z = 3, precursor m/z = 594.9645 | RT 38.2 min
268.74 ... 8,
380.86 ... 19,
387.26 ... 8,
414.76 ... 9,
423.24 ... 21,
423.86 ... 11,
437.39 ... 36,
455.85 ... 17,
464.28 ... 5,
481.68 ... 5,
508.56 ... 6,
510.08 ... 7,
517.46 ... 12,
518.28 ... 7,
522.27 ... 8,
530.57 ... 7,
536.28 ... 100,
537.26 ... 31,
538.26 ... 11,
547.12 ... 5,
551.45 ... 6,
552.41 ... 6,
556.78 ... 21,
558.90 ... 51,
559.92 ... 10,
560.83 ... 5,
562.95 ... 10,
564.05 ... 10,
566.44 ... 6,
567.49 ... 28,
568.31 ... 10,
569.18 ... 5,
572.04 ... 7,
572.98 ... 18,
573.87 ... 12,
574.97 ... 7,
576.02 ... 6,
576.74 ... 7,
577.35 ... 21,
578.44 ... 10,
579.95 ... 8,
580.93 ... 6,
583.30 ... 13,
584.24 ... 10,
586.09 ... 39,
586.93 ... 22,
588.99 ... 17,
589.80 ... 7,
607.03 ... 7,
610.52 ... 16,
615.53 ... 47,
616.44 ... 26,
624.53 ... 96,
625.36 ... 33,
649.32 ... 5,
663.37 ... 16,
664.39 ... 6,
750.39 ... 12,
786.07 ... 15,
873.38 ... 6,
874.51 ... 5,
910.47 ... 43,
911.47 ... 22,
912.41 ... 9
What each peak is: {"536.28": "y4", "268.74": "y4^2+", "649.32": "y5", "750.39": "y6", "910.47": "y7", "455.85": "y7^2+", "663.37": "b5", "380.86": "b6^2+", "873.38": "b7", "437.39": "b7^2+", "517.46": "b8^2+", "624.53": "b10^2+", "558.90": "b9-H2O^2+", "615.53": "b10-H2O^2+", "588.99": "precursor-H2O^3+", "537.26": "y4 M+1", "664.39": "b5 M+1", "911.47": "y7 M+1"}
Putative peptide: RMFNNPIC[+57.0215]TLPTYR [probable, 90%]
Mods: carbamidomethylation on C8; Formula: C78H123N23O21S2; Calculated mass: 1781.8705 Da; Matched intensity: 51%; Bond coverage: 6 of 13; Measured neutral mass: 1781.872 Da; Order not shown by the fragments: R1-N5, P11-R14

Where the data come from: Recorded for this sample: run type: standard; material: synthetic tryptic peptide pool. Mass spectrometer: Orbitrap Fusion ETD. Fragmentation method: CID. Expect fragment mass errors of up to 0.5 m/z. Origin: chemical peptide synthesis.